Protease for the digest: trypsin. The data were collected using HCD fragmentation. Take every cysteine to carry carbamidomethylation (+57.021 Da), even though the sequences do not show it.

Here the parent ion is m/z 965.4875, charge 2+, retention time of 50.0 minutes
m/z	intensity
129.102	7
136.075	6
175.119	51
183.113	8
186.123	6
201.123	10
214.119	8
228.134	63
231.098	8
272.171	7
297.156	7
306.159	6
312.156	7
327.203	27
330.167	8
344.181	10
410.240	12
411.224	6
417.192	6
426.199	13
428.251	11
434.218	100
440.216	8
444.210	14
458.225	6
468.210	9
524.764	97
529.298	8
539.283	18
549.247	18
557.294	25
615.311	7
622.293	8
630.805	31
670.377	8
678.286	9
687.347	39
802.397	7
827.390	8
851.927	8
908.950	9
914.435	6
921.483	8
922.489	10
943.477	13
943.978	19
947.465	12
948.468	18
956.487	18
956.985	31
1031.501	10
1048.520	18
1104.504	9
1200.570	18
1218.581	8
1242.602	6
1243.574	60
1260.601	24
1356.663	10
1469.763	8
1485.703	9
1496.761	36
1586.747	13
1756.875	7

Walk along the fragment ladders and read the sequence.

Charge 2+ and m/z 965.4875 put the neutral mass of the precursor at 1928.960 Da.

Reading the y ions from the C-terminus, with water plus a proton (19.018) as the start:
y1 175.119: +156.101 = R
y2 306.159: +131.040 = M
y3 434.218: +128.059 = Q
y4 549.247: +115.029 = D
y5 678.286: +129.039 = E
y7 947.465: +269.179 = a gap (could be L/I + R, in either order)
y8 1048.520: +101.055 = T
y10 1260.601: +212.081 = a gap (could be D + P, in either order)
Difference between MH+ and the last y ion: 669.37 = an open gap

The b ladder begins at 1.007 (a proton) and is read from the N-terminus:
b2 228.134: +227.127 = a gap (could be A + R, or L/I + N, or Q + V, in either order)
b3 327.203: +99.069 = V
b4 428.251: +101.048 = T
b5 557.294: +129.043 = E
b6 670.377: +113.083 = L/I
b ion 1496.761: +826.384 = an open gap
From the last b ion to the whole peptide (MH+ - H2O): 415.20 = an open gap

These steps get as far as [227.127 Da]VTEL[212.081 Da]T[269.179 Da]EDQMR, leaving the gaps open. L stands for leucine or isoleucine, which have the same mass.

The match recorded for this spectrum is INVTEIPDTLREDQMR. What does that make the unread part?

IN weighs 227.127, for the gap of 227.127.
PD weighs 212.080, for the gap of 212.081.
LR weighs 269.185, for the gap of 269.179.
Whole peptide: calculated 1928.963 Da, measured 1928.960.

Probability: 99%
Assigned peaks:
175.119 → y1
183.113 → int. VT-H2O
186.123 → int. NV-CO
201.123 → int. VT
214.119 → int. NV
228.134 → b2
231.098 → int. TE
306.159 → y2
312.156 → int. VTE-H2O
327.203 → b3
330.167 → int. VTE
344.181 → int. TEI
410.240 → b4-H2O
411.224 → b4-NH3
417.192 → y3-NH3
428.251 → b4
434.218 → y3
444.210 → int. NVTE
524.764 → y8^2
529.298 → a5
539.283 → b5-H2O
549.247 → y4
557.294 → b5
622.293 → y10-NH3^2
630.805 → y10^2
670.377 → b6
678.286 → y5
687.347 → y11^2
802.397 → y13^2
851.927 → y14^2
908.950 → y15^2
947.465 → y7
956.487 → precursor-H2O^2
956.985 → precursor-H2O^2+i
1031.501 → y8-NH3
1048.520 → y8
1243.574 → y10-NH3
1260.601 → y10
1356.663 → y11-NH3
1485.703 → y12-NH3
1496.761 → b13
1586.747 → y13-NH3